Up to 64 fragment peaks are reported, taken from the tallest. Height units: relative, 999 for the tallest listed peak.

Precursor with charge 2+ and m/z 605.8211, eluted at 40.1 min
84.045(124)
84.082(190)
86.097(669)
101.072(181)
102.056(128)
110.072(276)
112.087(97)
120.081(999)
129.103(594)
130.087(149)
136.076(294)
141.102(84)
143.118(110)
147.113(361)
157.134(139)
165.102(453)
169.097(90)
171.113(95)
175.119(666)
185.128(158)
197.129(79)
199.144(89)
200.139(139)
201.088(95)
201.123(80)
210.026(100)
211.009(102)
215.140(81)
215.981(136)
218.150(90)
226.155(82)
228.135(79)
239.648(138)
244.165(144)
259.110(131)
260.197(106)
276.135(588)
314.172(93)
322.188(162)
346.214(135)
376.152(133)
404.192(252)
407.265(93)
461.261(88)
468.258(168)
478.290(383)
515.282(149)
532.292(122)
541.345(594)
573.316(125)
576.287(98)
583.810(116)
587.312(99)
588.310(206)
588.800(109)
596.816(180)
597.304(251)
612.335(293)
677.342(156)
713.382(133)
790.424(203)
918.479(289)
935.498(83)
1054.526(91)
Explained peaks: 175.119: y1 | 322.188: y2 | 478.290: y3 | 468.258: y7++ | 532.292: y8++ | 276.135: b2 | 404.192: b3 | 461.261: y3-NH3 | 576.287: y4-NH3 | 677.342: y5-NH3 | 790.424: y6-NH3 | 918.479: y7-NH3 | 259.110: b2-NH3 | 596.816: precursor-H2O++ | 597.304: precursor-NH3++ | 197.129: internal LT-H2O | 215.140: internal LT | 84.045: Imm-Q-NH3 | 86.097: Imm-L/I | 101.072: Imm-Q | 112.087: Imm-R-NH3 | 120.081: Imm-F
Best hit: FQQLTDRFR
Posterior probability: 0.99
Next best: none
Mods: none; Molecular formula: C54H83N17O15; Monoisotopic mass: 1209.6255 Da; Precursor error: +1.8 ppm; Bond coverage: 6 of 8; Protein: ZNF598/HEL2 PAH domain-containing protein (Esi_0638_0005, D7G5E7); Position in protein: 809-817; Taxon: Ectocarpus siliculosus; Residues the ladder does not order: L4-D6

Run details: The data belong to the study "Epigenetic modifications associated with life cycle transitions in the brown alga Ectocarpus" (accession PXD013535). Sample source (organism): Ectocarpus siliculosus. Recorded for this sample: strain: Ec32; material: histones from isolated nuclei; extract: acid-extracted histones, SDS-PAGE gel band, protease digest. The protease used was trypsin. Spectra were recorded on Q Exactive HF-X using HCD fragmentation.